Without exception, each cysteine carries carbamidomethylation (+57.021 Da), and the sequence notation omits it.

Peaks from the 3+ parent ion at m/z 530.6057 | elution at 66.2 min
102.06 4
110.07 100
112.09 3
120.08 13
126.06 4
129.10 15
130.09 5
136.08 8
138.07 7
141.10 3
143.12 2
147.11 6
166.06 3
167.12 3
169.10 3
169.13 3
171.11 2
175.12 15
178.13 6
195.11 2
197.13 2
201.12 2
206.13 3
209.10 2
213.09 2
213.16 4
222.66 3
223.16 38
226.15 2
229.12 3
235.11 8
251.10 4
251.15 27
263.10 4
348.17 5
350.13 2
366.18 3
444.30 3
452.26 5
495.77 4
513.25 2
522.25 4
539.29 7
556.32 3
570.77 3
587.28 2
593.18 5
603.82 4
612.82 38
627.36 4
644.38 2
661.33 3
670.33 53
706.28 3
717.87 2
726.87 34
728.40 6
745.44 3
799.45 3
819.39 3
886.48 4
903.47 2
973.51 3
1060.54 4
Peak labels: 175.12 is y1, 444.30 is y3, 222.66 is y3^2, 644.38 is y5, 745.44 is y6, 452.26 is y8^2, 495.77 is y9^2, 539.29 is y10^2, 612.82 is y11^2, 670.33 is y12^2, 726.87 is y13^2, 251.15 is b2, 366.18 is b3, 513.25 is b4, 556.32 is y4-NH3, 627.36 is y5-NH3, 728.40 is y6-NH3, 799.45 is y7-NH3, 886.48 is y8-NH3, 973.51 is y9-NH3, 1060.54 is y10-NH3, 603.82 is y11-H2O^2, 661.33 is y12-H2O^2, 717.87 is y13-H2O^2, 348.17 is b3-H2O, 223.16 is a2, 201.12 is int. LD-CO, 229.12 is int. LD, 235.11 is int. FS, 263.10 is int. DF, 350.13 is int. DFS, 102.06 is imm(E), 110.07 is imm(H), 112.09 is imm(R-NH3), 120.08 is imm(F)
Likeliest peptide: HLDFSSSATAELRR
Est. probability: 0.99
PTMs: none
Formula: C67H108N22O23
Theoretical neutral mass: 1588.7958 Da
Error: -0.3 ppm
Explained intensity: 79%
Cleavages seen: 10 of 13
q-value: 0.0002
Precursor neutral mass: 1588.795 Da

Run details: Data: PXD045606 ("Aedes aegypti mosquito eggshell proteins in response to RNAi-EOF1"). The sample is from Aedes aegypti aegypti. Sample details: material: eggshell from mature ovarian follicles; extract: 6 M guanidine hydrochloride extraction, gel band; time: 4 days after blood meal. Peptides were generated by digestion with trypsin. Recorded on Q Exactive Plus.